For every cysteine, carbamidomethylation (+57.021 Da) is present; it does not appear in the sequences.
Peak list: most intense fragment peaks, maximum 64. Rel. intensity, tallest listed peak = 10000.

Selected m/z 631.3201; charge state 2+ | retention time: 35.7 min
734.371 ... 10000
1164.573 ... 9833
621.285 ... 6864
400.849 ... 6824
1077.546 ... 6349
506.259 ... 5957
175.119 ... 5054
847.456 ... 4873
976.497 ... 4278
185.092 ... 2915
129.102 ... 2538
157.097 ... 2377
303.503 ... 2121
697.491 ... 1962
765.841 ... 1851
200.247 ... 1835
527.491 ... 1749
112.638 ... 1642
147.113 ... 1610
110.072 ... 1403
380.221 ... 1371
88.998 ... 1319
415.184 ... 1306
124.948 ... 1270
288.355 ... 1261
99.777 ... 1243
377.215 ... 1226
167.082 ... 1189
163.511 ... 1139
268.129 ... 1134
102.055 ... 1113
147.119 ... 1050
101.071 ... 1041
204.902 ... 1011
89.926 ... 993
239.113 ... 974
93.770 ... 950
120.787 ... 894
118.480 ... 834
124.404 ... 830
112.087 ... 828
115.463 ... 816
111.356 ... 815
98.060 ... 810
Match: PSTELIDETTR [99%]
Monoisotopic mass: 1260.6198 Da; Mass error: +4.7 ppm; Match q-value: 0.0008; From protein: Putative merlin/moesin/ezrin/radixin (G4VND1); Location: 89-99
Ions assigned: 734.371 is y6, 1164.573 is y10, 621.285 is y5, 1077.546 is y9, 506.259 is y4, 175.119 is y1, 847.456 is y7, 976.497 is y8, 185.092 is b2, 157.097 is a2, 415.184 is b4, 377.215 is y3, 167.082 is b2-H2O, 268.129 is b3-H2O, 102.055 is immonium E, 112.087 is immonium R-NH3

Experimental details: The sample under study is from Schistosoma mansoni. Protein cleavage by trypsin.